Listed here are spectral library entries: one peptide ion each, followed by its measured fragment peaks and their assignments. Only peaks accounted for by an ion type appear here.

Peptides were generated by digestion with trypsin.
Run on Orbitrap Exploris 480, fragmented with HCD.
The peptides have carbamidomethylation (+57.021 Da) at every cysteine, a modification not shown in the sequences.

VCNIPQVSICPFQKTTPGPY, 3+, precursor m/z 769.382
120.081 (99) = immonium F | 133.043 (63) = immonium C(cam) | 136.075 (21) = immonium Y | 155.081 (23) = PG internal | 173.128 (15) = SI-CO internal | 201.123 (14) = SI internal | 226.118 (60) = PQ internal | 260.106 (65) = b_2 |
275.081 (19) = CN internal | 279.134 (95) = y_2 | 325.187 (40) = NIP internal | 336.155 (37) = y_3 | 373.188 (16) = PFQ internal | 374.149 (71) = b_3 | 388.164 (12) = CNI internal | 412.219 (17) = PQVS internal |
433.207 (100) = y_4 | 459.238 (36) = a_4 | 487.232 (60) = b_4 | 501.282 (17) = PFQK internal | 568.295 (21) = y_10²⁺ | 648.311 (11) = y_11²⁺ | 703.378 (31) = PFQKTT internal | 763.400 (15) = y_7 |
811.413 (13) = b_7 | 880.436 (14) = b_8-H2O | 891.453 (14) = y_8 | 898.448 (12) = b_8 | 1038.519 (14) = y_9 | 1135.575 (63) = y_10 | 1295.603 (17) = y_11
Conf.: very strong

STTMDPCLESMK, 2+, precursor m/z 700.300
129.102 (15) = y_1-H2O | 130.086 (8) = y_1-NH3 | 147.112 (15) = y_1 | 161.092 (14) = a_2 | 171.076 (14) = b_2-H2O | 189.086 (12) = b_2 | 272.124 (34) = b_3-H2O | 278.153 (5) = y_2 |
290.134 (4) = b_3 | 330.112 (4) = TMD-H2O internal | 348.121 (17) = TMD internal | 365.184 (9) = y_3 | 432.700 (12) = y_7²⁺ | 494.228 (11) = y_4 | 500.216 (7) = PCLE internal | 607.311 (8) = y_5 |
615.243 (4) = b_6-H2O | 767.338 (8) = y_6 | 864.393 (100) = y_7 | 979.419 (36) = y_8 | 1110.459 (20) = y_9 | 1211.507 (20) = y_10
Conf.: very strong

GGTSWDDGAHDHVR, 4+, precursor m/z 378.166
110.071 (100) = immonium H | 115.050 (33) = b_2 | 129.066 (5) = GA internal | 131.081 (7) = GT-CO internal | 145.061 (6) = DG-CO internal | 159.076 (7) = GT internal | 159.091 (53) = immonium W | 173.055 (10) = DG internal |
175.119 (49) = y_1 | 198.087 (8) = b_3-H2O | 209.103 (6) = AH internal | 216.097 (8) = b_3 | 221.782 (6) = y_5³⁺ | 231.061 (9) = DD internal | 246.123 (26) = SW-CO internal | 253.093 (26) = HD internal |
264.468 (7) = y_7³⁺ | 274.119 (9) = SW internal | 274.187 (20) = y_2 | 285.119 (7) = b_4-H2O | 288.082 (9) = DDG internal | 323.164 (10) = y_5-H2O²⁺ | 332.169 (78) = y_5²⁺ | 367.687 (17) = y_6²⁺ |
381.151 (8) = DGAH internal | 396.198 (52) = y_7²⁺ | 411.245 (67) = y_3 | 444.706 (9) = y_8-H2O²⁺ | 453.712 (29) = y_8²⁺ | 502.219 (13) = y_9-H2O²⁺ | 508.261 (5) = y_4-H2O | 511.225 (30) = y_9²⁺ |
526.272 (65) = y_4 | 663.331 (24) = y_5 | 791.389 (7) = y_7
Conf.: very strong

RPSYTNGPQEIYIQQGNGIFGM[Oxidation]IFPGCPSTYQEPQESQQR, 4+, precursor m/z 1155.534
120.080 (11) = immonium F | 133.043 (6) = immonium C(cam) | 136.075 (13) = immonium Y | 175.119 (7) = y_1 | 226.119 (5) = PQ internal | 254.161 (5) = b_2 | 303.177 (5) = y_2 | 315.112 (20) = PGC internal |
355.161 (5) = PQE internal | 431.235 (6) = y_3 | 436.713 (26) = y_7²⁺ | 462.180 (5) = FPGC internal | 499.197 (5) = PGCPS internal | 518.267 (19) = y_4 | 565.764 (7) = b_10²⁺ | 577.261 (4) = PSTYQ internal |
605.301 (4) = b_5 | 622.306 (4) = b_11²⁺ | 647.309 (13) = y_5 | 695.326 (4) = b_12-NH3²⁺ | 706.302 (7) = PSTYQE internal | 775.367 (5) = y_6 | 789.362 (19) = y_13²⁺ | 872.420 (100) = y_7 |
937.908 (4) = y_16-NH3²⁺ | 946.413 (33) = y_16²⁺ | 1019.950 (8) = y_17²⁺ | 1129.520 (20) = y_9 | 1243.608 (8) = b_11 | 1292.582 (18) = y_10 | 1393.628 (8) = y_11 | 1406.672 (6) = b_12 |
1519.745 (6) = b_13 | 1577.717 (29) = y_13 | 1891.817 (12) = y_16
Conf.: very strong

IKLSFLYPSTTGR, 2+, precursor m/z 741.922
120.081 (6) = immonium F | 136.076 (6) = immonium Y | 175.119 (10) = y_1 | 201.123 (4) = LS internal | 224.176 (3) = b_2-H2O | 225.160 (3) = b_2-NH3 | 242.186 (28) = b_2 | 329.218 (4) = KLS internal |
330.181 (5) = LSF-H2O internal | 337.259 (7) = b_3-H2O | 348.191 (7) = LSF internal | 355.270 (17) = b_3 | 442.302 (3) = b_4 | 461.274 (4) = LSFL internal | 476.286 (4) = KLSF internal | 521.269 (3) = y_5 |
561.375 (3) = a_5 | 589.370 (9) = b_5 | 601.292 (7) = y_6-NH3 | 618.320 (65) = y_6 | 674.459 (3) = a_6 | 685.377 (21) = y_12²⁺ | 702.454 (6) = b_6 | 781.383 (56) = y_7 |
865.517 (7) = b_7 | 876.461 (8) = y_8-H2O | 894.467 (47) = y_8 | 1041.535 (35) = y_9 | 1110.556 (4) = y_10-H2O | 1128.567 (89) = y_10 | 1223.644 (4) = y_11-H2O | 1241.650 (100) = y_11
Conf.: very strong